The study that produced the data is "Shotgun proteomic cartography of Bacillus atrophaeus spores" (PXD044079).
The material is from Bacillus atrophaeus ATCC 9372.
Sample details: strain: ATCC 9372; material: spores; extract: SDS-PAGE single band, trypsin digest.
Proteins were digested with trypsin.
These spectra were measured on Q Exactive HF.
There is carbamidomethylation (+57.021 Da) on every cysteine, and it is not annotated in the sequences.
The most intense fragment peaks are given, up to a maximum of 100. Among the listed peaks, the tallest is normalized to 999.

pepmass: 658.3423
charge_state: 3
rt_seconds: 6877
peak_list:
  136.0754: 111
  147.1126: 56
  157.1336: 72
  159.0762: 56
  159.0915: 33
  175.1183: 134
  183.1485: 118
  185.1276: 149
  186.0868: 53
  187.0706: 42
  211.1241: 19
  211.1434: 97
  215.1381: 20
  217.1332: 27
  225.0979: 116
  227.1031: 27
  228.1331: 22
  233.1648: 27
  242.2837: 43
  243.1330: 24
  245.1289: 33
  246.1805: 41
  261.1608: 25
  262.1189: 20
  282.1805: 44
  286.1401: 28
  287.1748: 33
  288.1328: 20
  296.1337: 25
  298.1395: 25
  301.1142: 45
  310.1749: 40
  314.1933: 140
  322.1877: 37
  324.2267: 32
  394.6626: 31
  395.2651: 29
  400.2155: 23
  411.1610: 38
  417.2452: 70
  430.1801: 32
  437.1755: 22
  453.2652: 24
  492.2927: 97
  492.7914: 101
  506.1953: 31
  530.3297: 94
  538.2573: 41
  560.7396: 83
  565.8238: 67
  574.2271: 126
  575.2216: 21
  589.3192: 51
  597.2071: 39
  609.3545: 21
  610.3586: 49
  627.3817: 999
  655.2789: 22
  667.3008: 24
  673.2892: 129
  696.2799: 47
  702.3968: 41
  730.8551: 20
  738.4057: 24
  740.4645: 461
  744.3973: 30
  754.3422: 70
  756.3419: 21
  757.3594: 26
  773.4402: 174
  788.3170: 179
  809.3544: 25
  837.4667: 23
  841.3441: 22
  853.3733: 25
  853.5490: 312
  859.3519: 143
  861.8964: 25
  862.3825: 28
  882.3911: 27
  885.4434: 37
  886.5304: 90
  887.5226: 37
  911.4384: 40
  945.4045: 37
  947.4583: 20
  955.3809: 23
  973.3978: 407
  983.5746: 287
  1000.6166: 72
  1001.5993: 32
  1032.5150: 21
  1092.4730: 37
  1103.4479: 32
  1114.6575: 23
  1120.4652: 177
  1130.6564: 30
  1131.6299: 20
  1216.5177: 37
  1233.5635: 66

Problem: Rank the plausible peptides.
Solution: SHADYVDANFLLPLLER
Posterior probability: 0.99

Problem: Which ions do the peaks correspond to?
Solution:
| m/z | ion |
|---|---|
| 175.1183 | y1 |
| 417.2452 | y3 |
| 530.3297 | y4 |
| 627.3817 | y5 |
| 314.1933 | y5^2 |
| 740.4645 | y6 |
| 853.5490 | y7 |
| 1000.6166 | y8 |
| 1114.6575 | y9 |
| 225.0979 | b2 |
| 296.1337 | b3 |
| 411.1610 | b4 |
| 574.2271 | b5 |
| 673.2892 | b6 |
| 788.3170 | b7 |
| 394.6626 | b7^2 |
| 859.3519 | b8 |
| 430.1801 | b8^2 |
| 973.3978 | b9 |
| 1120.4652 | b10 |
| 560.7396 | b10^2 |
| 1233.5635 | b11 |
| 400.2155 | y3-NH3 |
| 610.3586 | y5-NH3 |
| 492.2927 | y8-NH3^2 |
| 655.2789 | b6-H2O |
| 841.3441 | b8-H2O |
| 955.3809 | b9-H2O |
| 1103.4479 | b10-NH3 |
| 1216.5177 | b11-NH3 |
| 945.4045 | a9 |
| 1092.4730 | a10 |
| 159.0762 | internal AD-CO |
| 183.1485 | internal LP-CO |
| 186.0868 | internal AN |
| 187.0706 | internal AD |
| 211.1434 | internal LP |
| 215.1381 | internal LE-CO |
| 233.1648 | internal FL-CO |
| 243.1330 | internal LE |
| 261.1608 | internal FL |
| 262.1189 | internal NF |
| 286.1401 | internal VDA |
| 301.1142 | internal DAN |
| 324.2267 | internal LLP |
| 136.0754 | immonium Y |
| 492.7914 | y8-NH3^2 isotope |

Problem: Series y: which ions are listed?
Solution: y1, y3, y4, y5, y6, y7, y8 and y9.

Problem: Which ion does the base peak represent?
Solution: m/z: 627.3817 | Ion: y5 | Description: the last 5 residues (PLLER), charge 1+